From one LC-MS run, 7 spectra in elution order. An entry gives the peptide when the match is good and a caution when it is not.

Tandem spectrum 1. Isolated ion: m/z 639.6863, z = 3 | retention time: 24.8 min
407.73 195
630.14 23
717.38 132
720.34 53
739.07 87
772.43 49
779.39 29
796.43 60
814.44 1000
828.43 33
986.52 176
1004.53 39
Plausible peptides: no peptide assigned

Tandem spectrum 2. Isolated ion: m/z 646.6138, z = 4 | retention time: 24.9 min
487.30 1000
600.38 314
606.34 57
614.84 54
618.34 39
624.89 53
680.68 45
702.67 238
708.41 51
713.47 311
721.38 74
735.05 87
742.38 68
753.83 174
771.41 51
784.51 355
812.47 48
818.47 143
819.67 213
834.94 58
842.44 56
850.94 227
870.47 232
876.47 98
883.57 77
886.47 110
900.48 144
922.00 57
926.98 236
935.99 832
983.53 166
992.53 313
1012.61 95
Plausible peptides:
1. MTLDFHTNKKILEEVAIIPSKR | 90%
PTMs: none; Cleavages seen: 7 of 21
Labelled peaks: 487.30 is y4, 935.99 is b16++, 784.51 is y7, 600.38 is y5, 992.53 is b17++, 713.47 is y6, 926.98 is b16-H2O++, 850.94 is b14++, 983.53 is b17-H2O++, 900.48 is b15++, 1012.61 is y9, 883.57 is y8, 708.41 is y18+++

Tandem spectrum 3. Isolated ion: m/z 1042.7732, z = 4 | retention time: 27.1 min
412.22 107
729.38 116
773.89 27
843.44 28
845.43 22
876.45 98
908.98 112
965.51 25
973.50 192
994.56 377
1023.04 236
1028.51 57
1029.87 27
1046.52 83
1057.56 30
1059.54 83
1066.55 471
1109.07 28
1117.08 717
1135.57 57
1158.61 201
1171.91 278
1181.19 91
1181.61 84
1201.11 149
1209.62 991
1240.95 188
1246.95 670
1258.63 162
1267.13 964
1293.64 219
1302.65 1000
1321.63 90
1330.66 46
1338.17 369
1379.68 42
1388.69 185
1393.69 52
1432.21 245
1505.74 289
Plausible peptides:
1. NTTLPTSKSEVFSTAADGQTSVEINVLQGEREFVRDNK | 90%
PTMs: none; Cleavages seen: 14 of 37
Labelled peaks: 1302.65 is y23++, 1209.62 is y21++, 1267.13 is y22++, 1117.08 is y19++, 1246.95 is y34+++, 1066.55 is y18++, 1338.17 is y24++, 1505.74 is y27++, 1432.21 is y26++, 1023.04 is y17++, 1293.64 is y23-H2O++, 1158.61 is b11, 973.50 is y16++, 1388.69 is y25++, 1258.63 is y22-NH3++, 1201.11 is y21-NH3++, 908.98 is y15++, 412.22 is b4-H2O, 1059.54 is b10, 1330.66 is b26-H2O++, 1379.68 is y25-H2O++, 1057.56 is y18-H2O++, 773.89 is b15-H2O++

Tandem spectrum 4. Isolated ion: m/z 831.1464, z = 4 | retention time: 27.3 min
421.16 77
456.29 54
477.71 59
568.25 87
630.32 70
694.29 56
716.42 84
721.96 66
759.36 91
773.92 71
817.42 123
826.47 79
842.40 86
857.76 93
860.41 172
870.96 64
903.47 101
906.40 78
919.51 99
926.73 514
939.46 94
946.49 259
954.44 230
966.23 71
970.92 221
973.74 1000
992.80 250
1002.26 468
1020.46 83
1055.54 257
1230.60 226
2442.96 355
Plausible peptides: no reliable match

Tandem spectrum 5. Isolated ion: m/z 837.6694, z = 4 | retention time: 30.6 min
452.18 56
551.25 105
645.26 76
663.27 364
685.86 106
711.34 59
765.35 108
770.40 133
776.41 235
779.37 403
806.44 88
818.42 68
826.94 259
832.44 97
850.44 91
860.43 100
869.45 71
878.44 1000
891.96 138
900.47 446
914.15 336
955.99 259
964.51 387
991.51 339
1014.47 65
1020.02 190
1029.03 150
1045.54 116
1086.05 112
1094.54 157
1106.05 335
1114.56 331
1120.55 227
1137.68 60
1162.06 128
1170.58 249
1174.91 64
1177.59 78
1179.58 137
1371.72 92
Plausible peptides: unidentified

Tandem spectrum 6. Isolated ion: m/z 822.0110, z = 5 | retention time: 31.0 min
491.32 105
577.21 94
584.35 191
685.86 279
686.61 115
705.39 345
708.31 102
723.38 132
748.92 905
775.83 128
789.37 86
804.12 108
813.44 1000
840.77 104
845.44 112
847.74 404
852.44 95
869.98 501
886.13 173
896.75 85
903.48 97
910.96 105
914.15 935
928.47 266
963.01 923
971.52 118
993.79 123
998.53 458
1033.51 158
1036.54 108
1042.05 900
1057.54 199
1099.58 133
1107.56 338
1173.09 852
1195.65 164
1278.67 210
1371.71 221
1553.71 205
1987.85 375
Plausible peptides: no peptide assigned

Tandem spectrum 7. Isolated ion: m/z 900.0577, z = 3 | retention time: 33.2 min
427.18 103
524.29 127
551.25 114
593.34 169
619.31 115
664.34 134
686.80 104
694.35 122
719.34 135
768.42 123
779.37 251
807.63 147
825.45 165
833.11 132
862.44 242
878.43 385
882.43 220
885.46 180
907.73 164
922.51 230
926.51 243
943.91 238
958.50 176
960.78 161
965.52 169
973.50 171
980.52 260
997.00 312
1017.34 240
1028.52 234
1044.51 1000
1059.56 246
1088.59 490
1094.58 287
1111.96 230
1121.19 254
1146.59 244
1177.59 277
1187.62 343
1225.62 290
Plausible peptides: unassigned

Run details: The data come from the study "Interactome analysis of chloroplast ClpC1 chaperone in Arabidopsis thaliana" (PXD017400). This one is from Arabidopsis thaliana. Strep-Tactin XT affinity purification, SDS-PAGE, 6 gel slices per lane, in-gel trypsin digestion, nanoLC C18 100 min gradient, Q Exactive data-dependent MS/MS. Sample conditions: material: rosette leaf, StrepTactin affinity eluate. Digestion: trypsin. Mass spectrometer used: Q Exactive.